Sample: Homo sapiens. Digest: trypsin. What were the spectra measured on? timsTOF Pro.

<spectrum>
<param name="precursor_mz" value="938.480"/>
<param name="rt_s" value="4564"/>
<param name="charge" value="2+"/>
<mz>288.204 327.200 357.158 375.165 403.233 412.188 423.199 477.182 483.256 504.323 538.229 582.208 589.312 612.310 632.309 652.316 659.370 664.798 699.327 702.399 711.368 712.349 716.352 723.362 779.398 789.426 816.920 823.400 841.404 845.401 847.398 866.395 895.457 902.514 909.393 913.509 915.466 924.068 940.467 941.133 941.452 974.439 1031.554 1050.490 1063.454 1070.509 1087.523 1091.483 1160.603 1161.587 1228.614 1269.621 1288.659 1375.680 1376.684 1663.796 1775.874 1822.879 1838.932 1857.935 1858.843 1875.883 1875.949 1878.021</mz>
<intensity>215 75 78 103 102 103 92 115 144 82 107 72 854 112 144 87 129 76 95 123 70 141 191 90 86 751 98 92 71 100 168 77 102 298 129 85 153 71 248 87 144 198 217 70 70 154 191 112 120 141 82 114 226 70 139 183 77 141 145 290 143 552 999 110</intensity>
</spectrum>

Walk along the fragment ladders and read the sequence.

Precursor (2+) at m/z 938.480: neutral mass 1874.945 Da.

We read the y series from the C-terminus, starting from water plus a proton (19.018):
y2 288.204: +269.186 = possibly L/I + R
y3 403.233: +115.029 = D
y4 589.312: +186.079 = W
y5 702.399: +113.087 = L/I
y6 789.426: +87.027 = S
y7 902.514: +113.088 = L/I
y8 1031.554: +129.040 = E
y9 1160.603: +129.049 = E
y10 1288.659: +128.056 = Q
y11 1375.680: +87.021 = S
y ion 1663.796: +288.116 = an unresolved gap
The gap from the last y ion to the whole peptide (MH+) is 212.16, which corresponds to possibly L/I + V

From a start of one proton (1.007), the b ions read from the N-terminal end:
b ion 327.200: +326.193 = an unresolved gap
b ion 716.352: +389.152 = an unresolved gap
b ion 845.401: +129.049 = E
b ion 974.439: +129.038 = E
b ion 1087.523: +113.084 = L/I

b 327.200 plus y 1663.796 differs from the neutral mass plus two protons by 114.04 = N
b 327.200 plus y 1375.680 differs from the neutral mass plus two protons by 174.08 = perhaps S + S

The steps fix {212.16}N{174.08}SQEELSLWD{269.186}, where a mass stands for residues that they leave open. L is written for L/I.

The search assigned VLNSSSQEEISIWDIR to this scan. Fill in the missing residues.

Gap 212.16 -> VL (212.152)
Gap 174.08 -> SS (174.064)
Gap 269.186 -> IR (269.185)
The peptide's calculated mass is 1874.937 Da.

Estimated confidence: 0.99
Ion assignments: y2 at 288.204, b3 at 327.200, y3 at 403.233, b5-H2O at 483.256, y4 at 589.312, b7-NH3 at 699.327, y5 at 702.399, b7 at 716.352, y12-NH3^2 at 723.362, y6 at 789.426, y14-H2O^2 at 823.400, b8 at 845.401, y7 at 902.514, b9 at 974.439, y8 at 1031.554, b10-NH3 at 1070.509, b10 at 1087.523, y9 at 1160.603, b12-H2O at 1269.621, y10 at 1288.659, y11 at 1375.680, y14 at 1663.796, p at 1875.949